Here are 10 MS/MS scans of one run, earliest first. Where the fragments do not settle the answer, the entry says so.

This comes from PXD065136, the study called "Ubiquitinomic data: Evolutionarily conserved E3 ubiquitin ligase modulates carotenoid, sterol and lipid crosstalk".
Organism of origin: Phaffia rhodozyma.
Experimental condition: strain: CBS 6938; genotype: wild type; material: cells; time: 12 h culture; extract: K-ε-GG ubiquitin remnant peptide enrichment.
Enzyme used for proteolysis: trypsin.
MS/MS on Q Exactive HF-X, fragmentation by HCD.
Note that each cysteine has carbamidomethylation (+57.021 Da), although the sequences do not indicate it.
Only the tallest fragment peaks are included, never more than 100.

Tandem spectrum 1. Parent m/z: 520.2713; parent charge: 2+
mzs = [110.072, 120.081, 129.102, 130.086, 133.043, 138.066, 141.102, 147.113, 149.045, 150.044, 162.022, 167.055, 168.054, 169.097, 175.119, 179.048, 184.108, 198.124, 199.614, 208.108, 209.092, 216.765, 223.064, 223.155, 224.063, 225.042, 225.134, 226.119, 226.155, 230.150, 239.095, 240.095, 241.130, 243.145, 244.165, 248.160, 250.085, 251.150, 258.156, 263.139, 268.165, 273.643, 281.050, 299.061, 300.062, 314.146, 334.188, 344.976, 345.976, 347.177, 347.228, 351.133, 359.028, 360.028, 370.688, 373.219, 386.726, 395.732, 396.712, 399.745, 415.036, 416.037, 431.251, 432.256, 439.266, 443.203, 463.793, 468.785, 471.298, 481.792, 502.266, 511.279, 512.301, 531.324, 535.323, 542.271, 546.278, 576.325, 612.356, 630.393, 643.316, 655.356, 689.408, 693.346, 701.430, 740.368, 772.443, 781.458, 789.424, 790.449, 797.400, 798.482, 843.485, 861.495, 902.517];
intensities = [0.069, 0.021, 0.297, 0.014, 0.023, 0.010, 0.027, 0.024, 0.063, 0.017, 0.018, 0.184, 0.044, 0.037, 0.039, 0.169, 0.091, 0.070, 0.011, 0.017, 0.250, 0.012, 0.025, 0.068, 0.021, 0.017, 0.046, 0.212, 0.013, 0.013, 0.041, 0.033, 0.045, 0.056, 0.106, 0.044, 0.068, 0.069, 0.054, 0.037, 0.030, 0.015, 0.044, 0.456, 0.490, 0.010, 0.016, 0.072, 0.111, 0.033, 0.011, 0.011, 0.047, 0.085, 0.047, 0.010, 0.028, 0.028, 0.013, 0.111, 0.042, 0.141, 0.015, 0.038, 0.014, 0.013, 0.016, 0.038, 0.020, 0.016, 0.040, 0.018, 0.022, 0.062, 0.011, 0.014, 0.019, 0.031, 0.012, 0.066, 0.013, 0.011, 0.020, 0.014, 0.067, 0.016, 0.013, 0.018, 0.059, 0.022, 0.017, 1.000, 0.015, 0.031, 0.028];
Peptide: K(+114.04)PVHLTAC
Probability correct: 85%
Runners-up: none of these (confidence 15%)
Peaks accounted for:
179.05,y1
250.09,y2
351.13,y3
797.40,y7
439.27,b3
576.33,b4
689.41,b5
395.73,b6^2
861.50,b7
431.25,b7^2
772.44,b6-18
386.73,b6-18^2
843.49,b7-18
110.07,Imm-H
133.04,Imm-C(cam)

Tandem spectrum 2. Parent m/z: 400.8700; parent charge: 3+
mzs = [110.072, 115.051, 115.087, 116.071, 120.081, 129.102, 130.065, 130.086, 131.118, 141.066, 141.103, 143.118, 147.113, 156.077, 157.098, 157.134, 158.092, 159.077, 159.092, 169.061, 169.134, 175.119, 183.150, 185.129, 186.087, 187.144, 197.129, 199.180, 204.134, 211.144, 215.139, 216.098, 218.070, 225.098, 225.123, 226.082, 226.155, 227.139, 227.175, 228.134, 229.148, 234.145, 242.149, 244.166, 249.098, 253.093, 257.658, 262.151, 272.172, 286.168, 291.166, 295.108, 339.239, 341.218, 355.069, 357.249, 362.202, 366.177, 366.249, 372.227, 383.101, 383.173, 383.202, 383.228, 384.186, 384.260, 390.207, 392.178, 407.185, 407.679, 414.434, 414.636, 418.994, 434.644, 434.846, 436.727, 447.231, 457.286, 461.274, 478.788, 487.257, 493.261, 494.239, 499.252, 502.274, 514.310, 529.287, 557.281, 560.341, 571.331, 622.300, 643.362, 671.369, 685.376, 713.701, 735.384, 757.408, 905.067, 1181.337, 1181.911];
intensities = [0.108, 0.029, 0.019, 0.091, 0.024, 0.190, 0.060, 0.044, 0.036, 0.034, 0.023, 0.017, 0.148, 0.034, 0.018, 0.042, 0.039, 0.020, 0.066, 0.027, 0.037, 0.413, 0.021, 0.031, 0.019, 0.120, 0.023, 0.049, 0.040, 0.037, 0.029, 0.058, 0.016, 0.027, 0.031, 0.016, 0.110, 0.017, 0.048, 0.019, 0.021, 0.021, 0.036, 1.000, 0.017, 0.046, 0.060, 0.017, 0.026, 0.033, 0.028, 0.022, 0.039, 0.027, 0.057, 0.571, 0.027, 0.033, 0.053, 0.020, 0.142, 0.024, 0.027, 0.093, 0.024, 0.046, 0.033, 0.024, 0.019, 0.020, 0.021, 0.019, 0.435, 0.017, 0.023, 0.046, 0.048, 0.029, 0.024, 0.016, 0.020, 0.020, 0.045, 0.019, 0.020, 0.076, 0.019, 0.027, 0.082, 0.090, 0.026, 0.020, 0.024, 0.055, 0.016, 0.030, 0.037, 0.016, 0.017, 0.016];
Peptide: ANQEWGPK(+114.04)R via the M+1 peak
Probability correct: 45%
Runners-up: none of these (confidence 55%)
Peaks accounted for:
175.12,y1
514.31,y3
257.66,y3^2
571.33,y4
286.17,y4^2
757.41,y5
186.09,b2
169.06,b2-17
158.09,a2
159.09,Imm-W

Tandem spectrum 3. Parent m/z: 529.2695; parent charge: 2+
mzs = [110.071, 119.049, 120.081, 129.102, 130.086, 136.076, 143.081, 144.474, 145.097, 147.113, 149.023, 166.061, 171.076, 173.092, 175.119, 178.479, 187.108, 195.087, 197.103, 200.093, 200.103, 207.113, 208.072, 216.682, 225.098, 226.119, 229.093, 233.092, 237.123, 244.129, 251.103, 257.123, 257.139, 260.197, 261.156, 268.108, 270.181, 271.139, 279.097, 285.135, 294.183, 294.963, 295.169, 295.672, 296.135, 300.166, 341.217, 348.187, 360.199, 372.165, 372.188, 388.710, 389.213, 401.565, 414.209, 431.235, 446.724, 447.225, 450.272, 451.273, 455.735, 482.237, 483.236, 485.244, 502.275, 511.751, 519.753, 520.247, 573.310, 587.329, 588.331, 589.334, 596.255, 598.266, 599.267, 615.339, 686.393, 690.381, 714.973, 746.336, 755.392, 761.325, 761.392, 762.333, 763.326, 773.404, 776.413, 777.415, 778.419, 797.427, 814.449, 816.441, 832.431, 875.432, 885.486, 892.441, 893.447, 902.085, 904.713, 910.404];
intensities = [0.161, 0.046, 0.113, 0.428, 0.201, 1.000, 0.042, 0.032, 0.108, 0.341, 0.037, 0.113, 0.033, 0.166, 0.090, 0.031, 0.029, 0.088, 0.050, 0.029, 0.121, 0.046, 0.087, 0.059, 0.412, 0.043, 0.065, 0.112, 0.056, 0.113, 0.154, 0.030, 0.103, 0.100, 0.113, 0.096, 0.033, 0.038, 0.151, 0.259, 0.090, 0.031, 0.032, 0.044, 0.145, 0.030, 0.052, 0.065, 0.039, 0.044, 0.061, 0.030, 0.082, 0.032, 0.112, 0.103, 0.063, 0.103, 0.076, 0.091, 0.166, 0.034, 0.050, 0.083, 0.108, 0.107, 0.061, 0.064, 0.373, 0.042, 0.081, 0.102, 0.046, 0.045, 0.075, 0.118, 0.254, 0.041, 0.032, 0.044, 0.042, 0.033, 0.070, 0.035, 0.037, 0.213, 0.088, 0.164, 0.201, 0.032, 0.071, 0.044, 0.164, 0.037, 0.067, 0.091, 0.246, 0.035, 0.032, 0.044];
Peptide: SHAWNLSNK via the M+1 peak
Probability correct: 90%
Peaks accounted for:
147.11,y1
261.16,y2
348.19,y3
761.39,y6
832.43,y7
485.24,y8^2
225.10,b2
296.14,b3
596.26,b5
129.10,y1-18
130.09,y1-17
244.13,y2-17
197.10,a2
520.25,prec-17^2
372.17,internal AWN
110.07,Imm-H

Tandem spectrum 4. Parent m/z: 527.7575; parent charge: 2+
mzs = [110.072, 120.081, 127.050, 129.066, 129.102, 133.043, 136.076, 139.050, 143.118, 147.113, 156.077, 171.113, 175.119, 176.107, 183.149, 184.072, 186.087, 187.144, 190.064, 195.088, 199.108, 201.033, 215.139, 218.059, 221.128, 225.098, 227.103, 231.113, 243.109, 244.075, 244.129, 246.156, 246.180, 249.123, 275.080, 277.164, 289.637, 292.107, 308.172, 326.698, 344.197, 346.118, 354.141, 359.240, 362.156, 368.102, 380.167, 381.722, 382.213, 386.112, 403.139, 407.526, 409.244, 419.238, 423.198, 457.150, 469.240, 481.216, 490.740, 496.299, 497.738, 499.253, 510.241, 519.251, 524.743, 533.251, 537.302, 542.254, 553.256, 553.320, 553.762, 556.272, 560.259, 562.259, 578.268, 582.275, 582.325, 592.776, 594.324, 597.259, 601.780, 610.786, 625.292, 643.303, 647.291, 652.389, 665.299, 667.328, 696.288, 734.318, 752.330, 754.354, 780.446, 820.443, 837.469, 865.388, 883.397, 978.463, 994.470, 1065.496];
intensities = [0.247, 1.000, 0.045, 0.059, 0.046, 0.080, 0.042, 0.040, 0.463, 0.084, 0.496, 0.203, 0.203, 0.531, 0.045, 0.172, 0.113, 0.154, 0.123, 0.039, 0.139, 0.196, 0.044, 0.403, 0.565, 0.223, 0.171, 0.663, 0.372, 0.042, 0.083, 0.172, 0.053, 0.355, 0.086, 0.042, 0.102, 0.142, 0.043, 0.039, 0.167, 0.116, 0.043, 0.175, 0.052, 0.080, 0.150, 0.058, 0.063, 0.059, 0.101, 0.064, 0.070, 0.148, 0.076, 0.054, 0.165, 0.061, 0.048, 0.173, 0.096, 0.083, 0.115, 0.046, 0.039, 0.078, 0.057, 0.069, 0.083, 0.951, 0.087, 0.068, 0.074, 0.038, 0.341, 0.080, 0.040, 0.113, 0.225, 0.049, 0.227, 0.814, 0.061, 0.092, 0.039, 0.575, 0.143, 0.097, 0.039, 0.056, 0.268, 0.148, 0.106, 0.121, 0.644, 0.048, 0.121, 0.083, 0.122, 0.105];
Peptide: GLECGGAYVK via the M+1 peak
Probability correct: 90%
Peaks accounted for:
147.11,y1
246.18,y2
409.24,y3
537.30,y5
594.32,y6
754.35,y7
883.40,y8
171.11,b2
129.10,y1-18
865.39,y8-18
978.46,y9-18
143.12,a2
133.04,Imm-C(cam)
136.08,Imm-Y

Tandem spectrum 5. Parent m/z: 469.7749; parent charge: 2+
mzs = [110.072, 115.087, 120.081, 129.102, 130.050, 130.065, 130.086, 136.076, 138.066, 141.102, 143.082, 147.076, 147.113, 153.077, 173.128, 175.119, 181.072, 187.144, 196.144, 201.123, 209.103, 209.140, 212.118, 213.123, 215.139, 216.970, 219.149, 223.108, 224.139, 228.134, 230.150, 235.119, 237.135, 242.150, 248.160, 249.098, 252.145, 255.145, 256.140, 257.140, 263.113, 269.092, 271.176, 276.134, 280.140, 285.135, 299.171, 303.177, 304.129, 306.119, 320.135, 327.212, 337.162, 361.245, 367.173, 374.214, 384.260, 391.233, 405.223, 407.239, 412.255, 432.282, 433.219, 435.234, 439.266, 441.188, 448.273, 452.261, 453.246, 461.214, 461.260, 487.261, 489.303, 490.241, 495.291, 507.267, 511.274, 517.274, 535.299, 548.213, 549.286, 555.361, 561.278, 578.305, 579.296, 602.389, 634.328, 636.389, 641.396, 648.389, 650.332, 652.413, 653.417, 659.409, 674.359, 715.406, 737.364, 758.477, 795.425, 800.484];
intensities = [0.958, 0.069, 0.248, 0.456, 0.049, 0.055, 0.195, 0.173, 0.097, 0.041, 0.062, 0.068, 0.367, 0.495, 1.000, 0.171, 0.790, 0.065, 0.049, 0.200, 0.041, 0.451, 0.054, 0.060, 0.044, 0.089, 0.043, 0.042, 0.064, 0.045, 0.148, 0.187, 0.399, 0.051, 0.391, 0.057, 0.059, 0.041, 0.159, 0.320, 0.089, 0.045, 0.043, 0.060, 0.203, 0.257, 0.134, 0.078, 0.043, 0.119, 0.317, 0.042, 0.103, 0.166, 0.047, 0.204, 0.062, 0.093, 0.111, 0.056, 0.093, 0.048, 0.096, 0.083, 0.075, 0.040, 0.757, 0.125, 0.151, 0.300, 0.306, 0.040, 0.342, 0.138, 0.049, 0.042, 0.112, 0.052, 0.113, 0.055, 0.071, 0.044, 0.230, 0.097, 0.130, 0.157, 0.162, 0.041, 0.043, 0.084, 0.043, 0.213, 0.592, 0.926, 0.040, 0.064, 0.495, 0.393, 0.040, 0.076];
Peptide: (+43.01)-HVGIGALTK
Probability correct: 90%
Peaks accounted for:
147.11,y1
248.16,y2
361.25,y3
432.28,y4
489.30,y5
602.39,y6
659.41,y7
758.48,y8
181.07,b1
280.14,b2
337.16,b3
507.27,b5
578.31,b6
129.10,y1-18
130.09,y1-17
230.15,y2-18
641.40,y7-18
153.08,a1
252.15,a2
461.26,prec-17^2
228.13,internal GIG
242.15,internal IGA
299.17,internal GIGA
110.07,Imm-H

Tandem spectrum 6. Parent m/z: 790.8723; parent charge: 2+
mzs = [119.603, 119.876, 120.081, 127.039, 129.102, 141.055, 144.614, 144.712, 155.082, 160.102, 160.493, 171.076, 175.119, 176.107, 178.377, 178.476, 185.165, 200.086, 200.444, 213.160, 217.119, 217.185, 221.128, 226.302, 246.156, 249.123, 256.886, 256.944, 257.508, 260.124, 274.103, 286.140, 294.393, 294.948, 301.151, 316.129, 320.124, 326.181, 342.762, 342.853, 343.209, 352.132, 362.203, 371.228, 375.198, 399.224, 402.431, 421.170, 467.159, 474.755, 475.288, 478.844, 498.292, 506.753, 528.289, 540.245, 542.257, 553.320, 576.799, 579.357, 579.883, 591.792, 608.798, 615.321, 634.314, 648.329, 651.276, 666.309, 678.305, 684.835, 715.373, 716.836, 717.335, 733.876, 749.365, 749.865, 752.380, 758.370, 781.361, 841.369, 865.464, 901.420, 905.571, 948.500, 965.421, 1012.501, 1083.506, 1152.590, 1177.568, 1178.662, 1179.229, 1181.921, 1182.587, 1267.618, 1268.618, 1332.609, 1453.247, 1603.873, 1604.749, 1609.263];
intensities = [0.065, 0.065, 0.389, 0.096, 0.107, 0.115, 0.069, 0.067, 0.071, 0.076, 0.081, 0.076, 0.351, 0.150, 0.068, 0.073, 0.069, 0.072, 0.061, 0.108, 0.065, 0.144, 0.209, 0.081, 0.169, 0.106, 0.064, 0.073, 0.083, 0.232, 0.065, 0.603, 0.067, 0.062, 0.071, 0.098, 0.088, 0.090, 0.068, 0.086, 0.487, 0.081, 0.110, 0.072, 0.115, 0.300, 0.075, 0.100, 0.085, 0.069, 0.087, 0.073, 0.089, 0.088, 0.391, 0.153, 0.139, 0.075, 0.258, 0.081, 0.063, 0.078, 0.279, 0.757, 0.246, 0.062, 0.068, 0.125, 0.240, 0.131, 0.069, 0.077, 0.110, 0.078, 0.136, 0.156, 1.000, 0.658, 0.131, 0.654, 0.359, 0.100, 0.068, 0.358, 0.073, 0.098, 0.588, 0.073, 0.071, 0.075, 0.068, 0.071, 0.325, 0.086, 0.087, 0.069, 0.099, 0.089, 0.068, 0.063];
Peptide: FTDGFM(+15.99)IHSGQPAR via the M+1 peak
Probability correct: 99%
Peaks accounted for:
175.12,y1
246.16,y2
343.21,y3
528.29,y5
615.32,y6
752.38,y7
865.46,y8
1012.50,y9
506.75,y9^2
608.80,y11^2
666.31,y12^2
716.84,y13^2
249.12,b2
421.17,b4
965.42,b8
326.18,y3-17
948.50,y9-64
474.76,y9-64^2
1152.59,y11-64
576.80,y11-64^2
1267.62,y12-64
634.31,y12-64^2
684.84,y13-64^2
651.28,b6-64
901.42,b8-64
221.13,a2
758.37,prec-64^2
781.36,prec-18^2
274.10,internal TDG
320.12,internal DGF
352.13,internal GFM(+15.99)
467.16,internal DGFM(+15.99)
120.08,Imm-F
717.34,y13^2 iso1
1268.62,y12-64 iso1

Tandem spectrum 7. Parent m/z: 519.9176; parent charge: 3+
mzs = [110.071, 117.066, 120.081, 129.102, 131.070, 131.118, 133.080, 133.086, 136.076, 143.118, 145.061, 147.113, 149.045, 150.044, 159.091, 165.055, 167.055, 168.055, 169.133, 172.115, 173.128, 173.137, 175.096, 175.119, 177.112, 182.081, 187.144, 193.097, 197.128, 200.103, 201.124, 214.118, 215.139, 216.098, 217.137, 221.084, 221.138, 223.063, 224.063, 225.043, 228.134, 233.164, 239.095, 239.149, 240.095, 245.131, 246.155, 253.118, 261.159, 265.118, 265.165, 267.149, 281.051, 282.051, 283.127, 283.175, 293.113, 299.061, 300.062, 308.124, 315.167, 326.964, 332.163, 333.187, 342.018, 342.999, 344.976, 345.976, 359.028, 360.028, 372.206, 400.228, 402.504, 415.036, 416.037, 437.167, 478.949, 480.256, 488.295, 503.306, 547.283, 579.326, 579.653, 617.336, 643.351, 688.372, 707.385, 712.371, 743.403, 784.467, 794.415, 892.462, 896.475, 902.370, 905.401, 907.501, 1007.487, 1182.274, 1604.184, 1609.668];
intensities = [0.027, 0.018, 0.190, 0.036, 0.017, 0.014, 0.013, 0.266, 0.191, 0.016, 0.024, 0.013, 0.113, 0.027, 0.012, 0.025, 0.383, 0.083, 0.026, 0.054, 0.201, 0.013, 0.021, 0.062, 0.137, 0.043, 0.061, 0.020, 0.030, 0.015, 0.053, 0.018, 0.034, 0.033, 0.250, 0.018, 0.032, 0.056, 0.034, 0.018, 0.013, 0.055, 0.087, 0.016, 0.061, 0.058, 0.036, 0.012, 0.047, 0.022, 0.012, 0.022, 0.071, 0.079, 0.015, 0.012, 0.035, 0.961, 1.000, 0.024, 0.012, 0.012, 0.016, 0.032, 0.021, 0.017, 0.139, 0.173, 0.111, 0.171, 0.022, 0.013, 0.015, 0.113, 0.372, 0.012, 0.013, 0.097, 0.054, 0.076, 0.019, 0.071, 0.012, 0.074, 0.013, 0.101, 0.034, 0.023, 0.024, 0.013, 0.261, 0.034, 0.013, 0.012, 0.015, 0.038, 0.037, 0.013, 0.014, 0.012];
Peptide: SGYELDGFAEK(+114.04)AR via the M+1 peak
Probability correct: 90%
Peaks accounted for:
175.12,y1
246.16,y2
488.30,y3
617.34,y4
688.37,y5
892.46,y7
1007.49,y8
145.06,b2
308.12,b3
437.17,b4
117.07,a2
120.08,Imm-F
136.08,Imm-Y

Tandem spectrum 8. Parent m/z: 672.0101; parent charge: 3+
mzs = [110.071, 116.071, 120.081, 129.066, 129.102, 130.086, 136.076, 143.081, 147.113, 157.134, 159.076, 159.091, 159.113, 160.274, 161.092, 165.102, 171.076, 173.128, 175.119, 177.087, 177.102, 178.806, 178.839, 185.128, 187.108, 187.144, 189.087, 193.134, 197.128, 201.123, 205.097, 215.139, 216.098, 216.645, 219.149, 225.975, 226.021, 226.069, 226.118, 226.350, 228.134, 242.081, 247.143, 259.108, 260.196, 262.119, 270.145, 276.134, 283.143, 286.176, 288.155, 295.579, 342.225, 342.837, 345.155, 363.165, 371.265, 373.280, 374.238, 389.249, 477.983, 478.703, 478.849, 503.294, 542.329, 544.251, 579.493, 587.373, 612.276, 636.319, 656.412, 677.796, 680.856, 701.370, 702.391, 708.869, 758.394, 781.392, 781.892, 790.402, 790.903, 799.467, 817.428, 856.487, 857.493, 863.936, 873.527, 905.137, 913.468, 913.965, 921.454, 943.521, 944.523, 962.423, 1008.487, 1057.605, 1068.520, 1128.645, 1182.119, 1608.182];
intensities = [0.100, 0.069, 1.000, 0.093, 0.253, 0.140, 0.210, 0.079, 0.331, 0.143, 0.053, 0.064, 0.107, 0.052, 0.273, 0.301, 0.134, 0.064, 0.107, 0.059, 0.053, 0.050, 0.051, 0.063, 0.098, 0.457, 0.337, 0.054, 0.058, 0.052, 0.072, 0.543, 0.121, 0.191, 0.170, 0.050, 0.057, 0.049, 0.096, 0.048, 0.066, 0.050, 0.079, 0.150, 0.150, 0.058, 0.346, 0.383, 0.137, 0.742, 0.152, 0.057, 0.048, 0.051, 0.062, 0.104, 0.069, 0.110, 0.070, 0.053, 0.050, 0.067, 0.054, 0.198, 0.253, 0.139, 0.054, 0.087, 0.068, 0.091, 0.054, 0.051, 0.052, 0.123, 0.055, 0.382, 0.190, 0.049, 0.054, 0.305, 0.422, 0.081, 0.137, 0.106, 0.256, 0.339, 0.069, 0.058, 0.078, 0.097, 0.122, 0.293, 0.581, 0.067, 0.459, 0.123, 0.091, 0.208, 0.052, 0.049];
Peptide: TSVFYGGTQQKN(+0.98)DVDLLK
Probability correct: 98%
Peaks accounted for:
147.11,y1
260.20,y2
373.28,y3
187.14,y3^2
587.37,y5
817.43,y7
708.87,y13^2
790.40,y14^2
863.94,y15^2
913.47,y16^2
189.09,b2
288.16,b3
129.10,y1-18
130.09,y1-17
781.39,y14-18^2
781.89,y14-17^2
171.08,b2-18
270.15,b3-18
161.09,a2
216.10,internal GGT
120.08,Imm-F
136.08,Imm-Y
790.90,y14^2 iso1
913.97,y16^2 iso1

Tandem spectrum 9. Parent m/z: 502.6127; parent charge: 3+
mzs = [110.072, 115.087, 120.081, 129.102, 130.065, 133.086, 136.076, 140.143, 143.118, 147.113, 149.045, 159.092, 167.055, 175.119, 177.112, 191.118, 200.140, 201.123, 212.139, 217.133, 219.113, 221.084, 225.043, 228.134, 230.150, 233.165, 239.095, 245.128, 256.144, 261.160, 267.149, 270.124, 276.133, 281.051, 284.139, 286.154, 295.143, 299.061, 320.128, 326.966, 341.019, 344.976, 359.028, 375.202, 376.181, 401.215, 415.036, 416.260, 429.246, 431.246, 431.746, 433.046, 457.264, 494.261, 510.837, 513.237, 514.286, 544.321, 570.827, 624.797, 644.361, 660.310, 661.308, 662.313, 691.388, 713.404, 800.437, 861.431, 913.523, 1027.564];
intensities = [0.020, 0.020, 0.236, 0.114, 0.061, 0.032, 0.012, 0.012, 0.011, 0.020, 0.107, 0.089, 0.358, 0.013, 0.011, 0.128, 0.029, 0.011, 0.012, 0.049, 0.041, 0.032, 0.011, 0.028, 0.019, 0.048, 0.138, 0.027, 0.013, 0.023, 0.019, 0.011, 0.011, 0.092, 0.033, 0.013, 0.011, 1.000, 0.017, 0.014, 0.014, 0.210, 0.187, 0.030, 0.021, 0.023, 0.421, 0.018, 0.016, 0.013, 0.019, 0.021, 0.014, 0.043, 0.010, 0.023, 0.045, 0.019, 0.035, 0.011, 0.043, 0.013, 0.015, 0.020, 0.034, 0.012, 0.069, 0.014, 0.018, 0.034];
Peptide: AFFLNISQRPGQK
Probability correct: 99%
Peaks accounted for:
147.11,y1
429.25,y4
713.40,y6
800.44,y7
913.52,y8
457.26,y8^2
1027.56,y9
514.29,y9^2
570.83,y10^2
644.36,y11^2
219.11,b2
129.10,y1-18
191.12,a2
120.08,Imm-F

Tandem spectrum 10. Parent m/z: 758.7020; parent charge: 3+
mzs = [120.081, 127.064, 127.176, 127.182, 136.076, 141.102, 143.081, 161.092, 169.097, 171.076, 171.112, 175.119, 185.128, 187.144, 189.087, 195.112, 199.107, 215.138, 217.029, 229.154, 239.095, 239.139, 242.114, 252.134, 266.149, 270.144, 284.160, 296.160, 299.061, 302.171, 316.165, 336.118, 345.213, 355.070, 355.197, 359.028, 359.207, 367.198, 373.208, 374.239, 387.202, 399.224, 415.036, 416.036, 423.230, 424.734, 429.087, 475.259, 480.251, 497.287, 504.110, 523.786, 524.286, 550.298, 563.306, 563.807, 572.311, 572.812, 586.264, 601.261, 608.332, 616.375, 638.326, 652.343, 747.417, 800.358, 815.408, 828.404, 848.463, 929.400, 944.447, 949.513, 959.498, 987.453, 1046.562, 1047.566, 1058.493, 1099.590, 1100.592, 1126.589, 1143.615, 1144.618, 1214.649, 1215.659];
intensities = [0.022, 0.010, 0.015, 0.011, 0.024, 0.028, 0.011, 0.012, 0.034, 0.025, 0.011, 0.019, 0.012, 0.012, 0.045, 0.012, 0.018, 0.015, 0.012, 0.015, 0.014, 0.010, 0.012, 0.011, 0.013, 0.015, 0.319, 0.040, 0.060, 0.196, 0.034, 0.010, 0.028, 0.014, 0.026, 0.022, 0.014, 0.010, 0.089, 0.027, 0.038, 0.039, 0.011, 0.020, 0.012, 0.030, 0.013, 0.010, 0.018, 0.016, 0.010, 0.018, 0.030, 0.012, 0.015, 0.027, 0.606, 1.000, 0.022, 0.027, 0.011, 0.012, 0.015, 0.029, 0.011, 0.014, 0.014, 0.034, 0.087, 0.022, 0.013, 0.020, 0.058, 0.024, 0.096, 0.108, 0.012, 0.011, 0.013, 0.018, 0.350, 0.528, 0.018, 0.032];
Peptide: APFAPPAYGDAQEPDMK(+114.04)K(+114.04)L
Probability correct: 40%
Runners-up: none of these (confidence 60%)
Peaks accounted for:
374.24,y2
616.38,y3
747.42,y4
959.50,y6
480.25,y6^2
944.45,y15^2
169.10,b2
316.17,b3
387.20,b4
652.34,b7
815.41,b8
987.45,b10
1058.49,b11
141.10,a2
359.21,a4
120.08,Imm-F
136.08,Imm-Y